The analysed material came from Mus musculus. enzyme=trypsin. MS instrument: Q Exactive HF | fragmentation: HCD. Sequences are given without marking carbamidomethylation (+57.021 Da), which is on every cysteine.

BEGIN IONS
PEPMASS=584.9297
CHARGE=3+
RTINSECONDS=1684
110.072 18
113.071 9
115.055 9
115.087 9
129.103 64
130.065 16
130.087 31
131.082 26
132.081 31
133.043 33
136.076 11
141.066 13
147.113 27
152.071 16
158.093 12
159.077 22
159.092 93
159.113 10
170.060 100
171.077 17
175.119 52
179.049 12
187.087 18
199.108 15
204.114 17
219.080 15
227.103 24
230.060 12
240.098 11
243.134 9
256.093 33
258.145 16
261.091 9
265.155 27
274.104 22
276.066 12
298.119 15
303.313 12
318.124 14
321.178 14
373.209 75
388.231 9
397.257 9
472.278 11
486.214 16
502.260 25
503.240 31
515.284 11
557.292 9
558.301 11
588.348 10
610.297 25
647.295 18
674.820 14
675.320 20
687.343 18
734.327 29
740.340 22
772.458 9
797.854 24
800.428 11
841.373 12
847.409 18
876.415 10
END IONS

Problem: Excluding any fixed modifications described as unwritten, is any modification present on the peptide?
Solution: No modifications to list.

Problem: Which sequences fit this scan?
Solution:
  ASDMETDRLSGSPACR | 0.99

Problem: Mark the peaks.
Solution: 175.119 is y1, 503.240 is y4, 647.295 is y6, 734.327 is y7, 847.409 is y8, 502.260 is y9(2+), 610.297 is y11(2+), 674.820 is y12(2+), 740.340 is y13(2+), 797.854 is y14(2+), 841.373 is y15(2+), 159.077 is b2, 274.104 is b3, 158.093 is y1-NH3, 318.124 is y2-NH3, 486.214 is y4-NH3, 141.066 is b2-H2O, 256.093 is b3-H2O, 131.082 is a2, 258.145 is internal-LSG, 133.043 is imm. C(cam), 675.320 is y12(2+)+i

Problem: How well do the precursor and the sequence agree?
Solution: With a calculated m/z of 584.9262, the error comes to +6.0 ppm.

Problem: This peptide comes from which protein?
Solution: Cordon-bleu protein-like 1 (Cobll1, Q3UMF0), residues 636 to 651.